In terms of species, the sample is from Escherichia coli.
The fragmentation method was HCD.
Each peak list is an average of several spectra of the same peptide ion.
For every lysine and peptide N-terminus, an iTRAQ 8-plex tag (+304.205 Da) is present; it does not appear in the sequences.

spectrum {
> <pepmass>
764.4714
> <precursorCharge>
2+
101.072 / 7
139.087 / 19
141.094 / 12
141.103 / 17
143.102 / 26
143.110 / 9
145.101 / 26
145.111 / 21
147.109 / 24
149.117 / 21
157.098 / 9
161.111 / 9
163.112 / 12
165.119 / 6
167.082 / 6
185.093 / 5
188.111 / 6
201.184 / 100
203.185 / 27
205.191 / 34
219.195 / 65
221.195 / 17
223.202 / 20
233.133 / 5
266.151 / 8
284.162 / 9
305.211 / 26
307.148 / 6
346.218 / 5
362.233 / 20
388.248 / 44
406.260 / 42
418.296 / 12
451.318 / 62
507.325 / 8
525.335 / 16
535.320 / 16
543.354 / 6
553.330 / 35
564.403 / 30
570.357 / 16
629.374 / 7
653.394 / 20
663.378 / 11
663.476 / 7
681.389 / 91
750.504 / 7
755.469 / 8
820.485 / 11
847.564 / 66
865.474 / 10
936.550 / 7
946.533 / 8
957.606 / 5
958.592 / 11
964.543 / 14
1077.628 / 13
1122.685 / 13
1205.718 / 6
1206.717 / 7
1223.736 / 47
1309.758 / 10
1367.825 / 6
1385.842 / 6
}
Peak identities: 451.318 = y1; 564.403 = y2; 663.476 = y3; 750.504 = y4; 847.564 = y5; 1122.685 = y7; 406.260 = b1; 553.330 = b2; 681.389 = b3; 865.474 = b5; 964.543 = b6; 1077.628 = b7; 957.606 = y6-H2O; 958.592 = y6-NH3; 535.320 = b2-H2O; 663.378 = b3-H2O; 946.533 = b6-H2O; 525.335 = a2; 653.394 = a3; 936.550 = a6; 755.469 = p-H2O++; 266.151 = internal-PSV-H2O; 284.162 = internal-PSV; 101.072 = Q immonium; 305.211 = whole tag
Matches: {"TFQPSVLK": "confident"}
Chemical formula: C57[13C]14H118N16[15N]2O18
Calculated mass: 1526.9282 Da
Explained intensity: 43%
Cleavages seen: 7 of 7
Protein's organism: Escherichia coli